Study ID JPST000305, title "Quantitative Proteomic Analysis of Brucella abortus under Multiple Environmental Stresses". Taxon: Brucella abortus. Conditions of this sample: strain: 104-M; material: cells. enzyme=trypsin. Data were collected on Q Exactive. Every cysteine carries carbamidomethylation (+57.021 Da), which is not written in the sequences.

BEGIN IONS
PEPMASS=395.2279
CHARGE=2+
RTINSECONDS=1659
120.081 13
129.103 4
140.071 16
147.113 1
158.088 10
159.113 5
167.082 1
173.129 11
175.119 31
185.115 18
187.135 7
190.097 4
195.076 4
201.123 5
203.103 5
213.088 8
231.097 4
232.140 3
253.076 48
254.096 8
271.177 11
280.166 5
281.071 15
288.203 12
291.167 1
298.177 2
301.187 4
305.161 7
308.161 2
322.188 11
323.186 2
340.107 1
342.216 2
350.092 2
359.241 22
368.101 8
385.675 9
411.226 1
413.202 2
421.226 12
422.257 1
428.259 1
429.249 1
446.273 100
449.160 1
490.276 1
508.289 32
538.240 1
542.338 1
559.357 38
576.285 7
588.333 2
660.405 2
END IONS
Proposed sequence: ETISALR
Probability: 99%
Chemical formula: C33H60N10O12 | Calculated monoisotopic mass: 788.4392 Da | Cleavages seen: 6 of 6 | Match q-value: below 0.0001 | Taxon: Brucella abortus | Neutral mass: 788.441 Da | Order taken from the database: none
Fragment assignments: 173.129 [internal-IS-CO], 175.119 [y1], 201.123 [internal-IS], 203.103 [a2], 213.088 [b2-H2O], 231.097 [b2], 271.177 [y2-NH3], 288.203 [y2], 342.216 [y3-NH3], 359.241 [y3], 413.202 [b4-H2O], 428.259 [y4-H2O], 429.249 [y4-NH3], 446.273 [y4], 559.357 [y5], 660.405 [y6]